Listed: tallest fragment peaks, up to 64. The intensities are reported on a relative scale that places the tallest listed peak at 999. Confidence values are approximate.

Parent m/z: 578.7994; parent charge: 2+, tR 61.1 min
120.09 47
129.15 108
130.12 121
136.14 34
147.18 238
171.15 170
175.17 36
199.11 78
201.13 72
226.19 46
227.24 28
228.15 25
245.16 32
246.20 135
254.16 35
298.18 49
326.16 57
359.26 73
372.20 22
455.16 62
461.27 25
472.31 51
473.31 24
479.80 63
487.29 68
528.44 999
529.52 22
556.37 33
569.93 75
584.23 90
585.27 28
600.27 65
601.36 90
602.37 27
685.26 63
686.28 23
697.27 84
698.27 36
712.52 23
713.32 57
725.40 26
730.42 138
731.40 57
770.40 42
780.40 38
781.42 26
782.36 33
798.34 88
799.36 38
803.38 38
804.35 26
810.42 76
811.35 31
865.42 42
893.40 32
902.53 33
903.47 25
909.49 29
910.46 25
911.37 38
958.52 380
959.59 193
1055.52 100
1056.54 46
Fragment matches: 129.15 y_1-H2O, 130.12 y_1-NH3, 147.18 y_1, 171.15 a_2, 199.11 b_2, 246.20 y_2, 359.26 y_3, 472.31 y_4, 479.80 y_7(2+), 528.44 y_8(2+), 601.36 y_5, 602.37 y_5 isotope, 685.26 b_5, 686.28 b_5 isotope, 712.52 y_6-H2O, 730.42 y_6, 731.40 y_6 isotope, 780.40 b_6-H2O, 798.34 b_6, 799.36 b_6 isotope, 893.40 b_7-H2O, 911.37 b_7, 958.52 y_7, 959.59 y_7 isotope, 1055.52 y_8, 1056.54 y_8 isotope
First choice: TPC[+125.0477]EEILVK (confidence 99%)
Modifications: N-ethylmaleimide on C3
Error: -0.3 ppm
Explained intensity: 68%
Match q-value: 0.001

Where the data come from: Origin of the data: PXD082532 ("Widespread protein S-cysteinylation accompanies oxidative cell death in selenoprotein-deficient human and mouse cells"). Species listed for the study: Homo sapiens and Mus musculus. Sample conditions: extract: in-gel tryptic digest. Cleavage enzyme: trypsin. MS/MS on Orbitrap Fusion Lumos, fragmentation by HCD. Fragments were measured at unit resolution, so match them within 0.5 m/z.